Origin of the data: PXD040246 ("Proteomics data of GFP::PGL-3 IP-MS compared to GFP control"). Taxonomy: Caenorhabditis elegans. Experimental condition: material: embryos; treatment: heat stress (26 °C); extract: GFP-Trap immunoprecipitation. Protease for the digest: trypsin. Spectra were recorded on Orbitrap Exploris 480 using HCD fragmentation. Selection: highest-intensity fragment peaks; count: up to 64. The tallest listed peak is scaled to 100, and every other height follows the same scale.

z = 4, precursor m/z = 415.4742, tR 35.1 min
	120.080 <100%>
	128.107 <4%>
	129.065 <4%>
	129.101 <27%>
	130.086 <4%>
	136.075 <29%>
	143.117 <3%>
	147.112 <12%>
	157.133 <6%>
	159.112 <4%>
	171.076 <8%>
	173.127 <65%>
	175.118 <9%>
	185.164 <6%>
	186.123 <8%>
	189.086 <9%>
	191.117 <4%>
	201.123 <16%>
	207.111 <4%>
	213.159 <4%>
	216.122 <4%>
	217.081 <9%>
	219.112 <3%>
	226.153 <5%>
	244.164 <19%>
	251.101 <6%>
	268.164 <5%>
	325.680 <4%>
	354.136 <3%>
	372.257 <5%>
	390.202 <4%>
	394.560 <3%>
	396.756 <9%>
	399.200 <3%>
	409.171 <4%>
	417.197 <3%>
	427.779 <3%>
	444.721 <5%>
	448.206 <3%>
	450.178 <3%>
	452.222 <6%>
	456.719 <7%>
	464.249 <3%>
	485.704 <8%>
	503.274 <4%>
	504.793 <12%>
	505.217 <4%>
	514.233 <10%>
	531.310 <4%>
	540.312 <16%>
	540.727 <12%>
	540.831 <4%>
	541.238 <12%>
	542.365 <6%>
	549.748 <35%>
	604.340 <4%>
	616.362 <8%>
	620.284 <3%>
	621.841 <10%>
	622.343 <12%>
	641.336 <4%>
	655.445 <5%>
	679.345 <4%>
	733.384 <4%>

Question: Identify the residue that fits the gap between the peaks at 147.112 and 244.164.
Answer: Observed difference: 97.052. Matching residue: proline (P). Residue mass: 97.053.

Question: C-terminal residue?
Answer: Residue: lysine (K).

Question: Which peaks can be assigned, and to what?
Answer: 147.112: y1 +K | 244.164: y2 +P | 372.257: y3 +K | 542.365: y5 +GL | 655.445: y6 +L | 396.756: y7^2+ +H | 504.793: y9^2+ +SE | 540.312: y10^2+ +A | 621.841: y11^2+ +Y | 201.123: b2 +SI | 417.197: b4 +TD | 129.101: y1-H2O | 130.086: y1-NH3 | 226.153: y2-H2O | 531.310: y10-H2O^2+ | 173.127: a2 | 136.075: imm. Y | 622.343: y11^2+ isotope

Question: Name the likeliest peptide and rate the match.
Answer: SITDYASEHLGLKPK
Probability correct: 99%

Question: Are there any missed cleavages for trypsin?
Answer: None were missed.